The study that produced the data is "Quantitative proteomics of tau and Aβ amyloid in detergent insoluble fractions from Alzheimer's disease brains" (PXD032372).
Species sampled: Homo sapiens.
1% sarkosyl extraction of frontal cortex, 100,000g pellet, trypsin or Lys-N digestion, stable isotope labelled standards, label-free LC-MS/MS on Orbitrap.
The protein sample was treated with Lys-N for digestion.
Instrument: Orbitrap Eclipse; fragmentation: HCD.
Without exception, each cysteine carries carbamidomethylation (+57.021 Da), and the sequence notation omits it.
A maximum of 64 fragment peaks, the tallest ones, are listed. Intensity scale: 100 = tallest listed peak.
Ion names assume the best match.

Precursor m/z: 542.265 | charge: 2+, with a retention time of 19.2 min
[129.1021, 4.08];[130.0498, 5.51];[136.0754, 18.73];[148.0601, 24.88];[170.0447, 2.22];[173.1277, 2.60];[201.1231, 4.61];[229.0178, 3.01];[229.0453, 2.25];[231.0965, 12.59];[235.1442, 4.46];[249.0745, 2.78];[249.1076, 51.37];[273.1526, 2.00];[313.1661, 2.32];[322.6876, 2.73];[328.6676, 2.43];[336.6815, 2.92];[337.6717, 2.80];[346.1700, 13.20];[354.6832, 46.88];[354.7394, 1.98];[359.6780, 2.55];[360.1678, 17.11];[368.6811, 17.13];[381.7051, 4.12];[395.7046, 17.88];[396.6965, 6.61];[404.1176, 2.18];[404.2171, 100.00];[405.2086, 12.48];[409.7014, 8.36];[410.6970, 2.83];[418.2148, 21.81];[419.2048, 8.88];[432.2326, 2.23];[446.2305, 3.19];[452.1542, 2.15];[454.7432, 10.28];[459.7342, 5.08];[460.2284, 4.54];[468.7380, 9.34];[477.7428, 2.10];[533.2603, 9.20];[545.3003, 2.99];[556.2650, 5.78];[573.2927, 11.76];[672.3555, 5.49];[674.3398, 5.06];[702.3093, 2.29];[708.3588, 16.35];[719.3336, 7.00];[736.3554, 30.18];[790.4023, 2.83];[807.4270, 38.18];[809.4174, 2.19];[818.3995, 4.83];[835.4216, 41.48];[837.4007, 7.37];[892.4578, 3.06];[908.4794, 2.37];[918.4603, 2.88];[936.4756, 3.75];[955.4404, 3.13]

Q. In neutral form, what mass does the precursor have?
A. The neutral mass is 1082.515 Da, from (m/z − 1.00728) × 2.

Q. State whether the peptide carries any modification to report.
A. No modification to report.

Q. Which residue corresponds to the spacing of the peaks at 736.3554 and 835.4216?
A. Gap of 99.0662 observed, consistent with residue mass 99.0684 for valine (V).

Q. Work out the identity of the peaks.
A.
- y1 +E, 148.0601
- y2 +T, 249.1076
- b4, 573.2927
- b5 +Y, 736.3554
- b5++, 368.6811
- b6 +V, 835.4216
- b6++, 418.2148
- b7 +T, 936.4756
- b7++, 468.7380
- y1-H2O, 130.0498
- y2-H2O, 231.0965
- b4-NH3, 556.2650
- b5-NH3, 719.3336
- b5-H2O++, 359.6780
- b5-NH3++, 360.1678
- b6-NH3, 818.3995
- b6-NH3++, 409.7014
- b7-H2O, 918.4603
- b7-H2O++, 459.7342
- b7-NH3++, 460.2284
- a4, 545.3003
- a5, 708.3588
- a6, 807.4270
- a7, 908.4794
- prec-H2O++, 533.2603
- VT-CO internal, 173.1277
- VT internal, 201.1231
- immonium Y, 136.0754

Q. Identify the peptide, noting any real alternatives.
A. KRCQYVTE
ID confidence: 0.99

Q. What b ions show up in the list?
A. b4, b5, b6 and b7.